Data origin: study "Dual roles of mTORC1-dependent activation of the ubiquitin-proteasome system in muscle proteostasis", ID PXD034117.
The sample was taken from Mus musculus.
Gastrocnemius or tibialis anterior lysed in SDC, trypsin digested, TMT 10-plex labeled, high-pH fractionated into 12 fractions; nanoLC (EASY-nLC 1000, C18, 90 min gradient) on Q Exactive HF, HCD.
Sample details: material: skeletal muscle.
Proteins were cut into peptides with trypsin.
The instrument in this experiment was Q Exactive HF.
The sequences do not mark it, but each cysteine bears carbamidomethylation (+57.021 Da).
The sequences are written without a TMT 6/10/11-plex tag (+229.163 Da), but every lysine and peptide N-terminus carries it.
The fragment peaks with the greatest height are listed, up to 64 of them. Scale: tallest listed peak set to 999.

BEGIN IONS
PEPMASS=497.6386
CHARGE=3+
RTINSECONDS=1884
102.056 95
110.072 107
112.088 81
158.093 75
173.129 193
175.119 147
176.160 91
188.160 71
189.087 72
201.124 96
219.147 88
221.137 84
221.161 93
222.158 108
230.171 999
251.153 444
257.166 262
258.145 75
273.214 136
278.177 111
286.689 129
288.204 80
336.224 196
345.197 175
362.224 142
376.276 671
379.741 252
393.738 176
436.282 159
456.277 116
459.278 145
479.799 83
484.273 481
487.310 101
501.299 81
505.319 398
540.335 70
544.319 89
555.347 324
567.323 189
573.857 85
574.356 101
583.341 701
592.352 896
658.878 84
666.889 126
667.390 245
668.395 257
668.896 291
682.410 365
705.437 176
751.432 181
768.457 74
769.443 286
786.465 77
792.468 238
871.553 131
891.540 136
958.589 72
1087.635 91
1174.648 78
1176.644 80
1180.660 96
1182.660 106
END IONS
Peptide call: DRVVSLSEK (prob. 0.99)
Error: +4.7 ppm
Explained intensity: 57%
Bond coverage: 8 of 8
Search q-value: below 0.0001
Protein: Calsequestrin-2 (Casq2, O09161)
Protein positions: 32-40
Species: Mus musculus
Neutral mass: 1489.894 Da
Annotation:
102.056: imm. E
112.088: imm. R-17
173.129: int SL-28
201.124: int SL
230.171: tag ion
251.153: b2(2+)
345.197: b1
376.276: y1
393.738: b5(2+)
484.273: b2-17
487.310: y2-18
501.299: b2
505.319: y2
573.857: y8(2+)
574.356: y8(2+) iso1
583.341: b3-17
592.352: y3
682.410: b4-17
705.437: y4
768.457: b5-18
769.443: b5-17
786.465: b5
792.468: y5
891.540: y6